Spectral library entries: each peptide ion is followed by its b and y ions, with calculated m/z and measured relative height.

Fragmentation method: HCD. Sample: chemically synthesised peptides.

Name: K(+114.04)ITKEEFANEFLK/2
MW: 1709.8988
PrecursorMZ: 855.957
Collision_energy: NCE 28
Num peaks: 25
147.113 35 y1
260.197 51 y2
356.229 54 b2
407.265 49 y3
457.277 26 b3
536.308 16 y4
588.306 12 b9++
650.351 23 y5
652.828 82 b10++
678.346 14 y11++
714.414 19 b5
721.388 25 y6
726.362 49 b11++
782.904 28 b12++
843.457 14 b6
868.456 16 y7
990.525 21 b7
997.499 23 y8
1061.563 27 b8
1126.542 38 y9
1254.636 31 y10
1304.648 31 b10
1355.684 100 y11
1451.717 41 b11
1564.801 18 b12

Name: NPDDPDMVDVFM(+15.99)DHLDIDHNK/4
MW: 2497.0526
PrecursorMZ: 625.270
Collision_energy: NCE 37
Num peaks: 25
147.113 25 y1
212.103 22 b2
261.156 58 y2
327.130 8 b3
398.215 60 y3
442.157 79 b4
496.251 15 y8++
513.242 22 y4
539.210 9 b5
553.765 9 y9++
626.326 21 y5
627.283 10 y10++
654.237 100 b6
700.817 40 y11++
741.353 36 y6
750.351 16 y12++
785.277 80 b7
807.865 22 y13++
854.437 23 y7
857.399 7 y14++
879.361 8 b15++
884.345 3 b8
991.496 21 y8
999.372 5 b9
1106.522 17 y9

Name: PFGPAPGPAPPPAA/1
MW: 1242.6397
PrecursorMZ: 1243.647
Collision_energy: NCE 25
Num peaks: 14
355.198 3 y4
452.250 45 y5
470.240 6 b5
567.293 4 b6
620.340 7 y7
624.314 6 b7
721.367 4 b8
774.414 79 y9
792.404 100 b9
889.457 17 b10
942.504 7 y11
986.509 7 b11
999.526 19 y12
1154.599 16 b13

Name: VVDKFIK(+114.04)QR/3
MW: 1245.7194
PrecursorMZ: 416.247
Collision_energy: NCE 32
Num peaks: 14
175.119 12 y1
199.144 8 b2
303.178 16 y2
403.238 2 y5++
467.285 28 y6++
524.799 30 y7++
536.811 2 b8++
545.315 49 y3
574.333 17 y8++
589.334 2 b5
658.399 69 y4
805.468 100 y5
933.563 7 y6
1048.590 5 y7

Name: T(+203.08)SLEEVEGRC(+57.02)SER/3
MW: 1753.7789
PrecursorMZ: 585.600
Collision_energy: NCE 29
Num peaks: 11
175.119 31 y1
304.162 2 y2
382.677 21 y6++
391.194 4 y3
496.733 22 y8++
561.254 58 y9++
625.775 57 y10++
682.317 100 y11++
725.833 29 y12++
726.320 19 b11++
764.347 13 y6

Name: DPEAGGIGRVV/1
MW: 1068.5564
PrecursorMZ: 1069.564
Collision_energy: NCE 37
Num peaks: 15
213.087 3 b2
217.155 2 y2
342.130 7 b3
373.256 1 y3
413.167 2 b4
430.277 2 y4
470.188 3 b5
527.210 8 b6
600.383 2 y6
640.294 2 b7
657.404 2 y7
728.441 21 y8
853.416 2 b9
857.484 1 y9
954.537 100 y10

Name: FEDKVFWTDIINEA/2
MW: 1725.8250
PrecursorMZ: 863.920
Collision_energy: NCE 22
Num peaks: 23
219.098 11 y2
277.118 11 b2
333.140 63 y3
446.225 36 y4
520.240 12 b4
559.309 8 y5
584.769 10 b9++
619.309 29 b5
641.311 17 b10++
674.336 7 y6
697.853 15 b11++
754.875 21 b12++
766.377 51 b6
775.383 31 y7
819.396 100 b13++
952.456 51 b7
961.463 27 y8
1053.504 19 b8
1108.531 21 y9
1168.531 29 b9
1281.615 49 b10
1394.699 53 b11
1508.742 11 b12

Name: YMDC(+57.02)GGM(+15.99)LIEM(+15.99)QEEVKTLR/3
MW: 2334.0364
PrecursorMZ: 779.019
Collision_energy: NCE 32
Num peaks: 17
175.119 100 y1
288.203 47 y2
295.111 42 b2
389.251 68 y3
410.138 53 b3
517.346 79 y4
616.414 53 y5
639.822 42 y10++
696.364 32 y11++
745.457 79 y6
874.499 74 y7
883.445 58 y15++
963.460 37 y16++
1002.558 84 y8
1020.974 32 y17++
1149.593 53 y9
1278.636 79 y10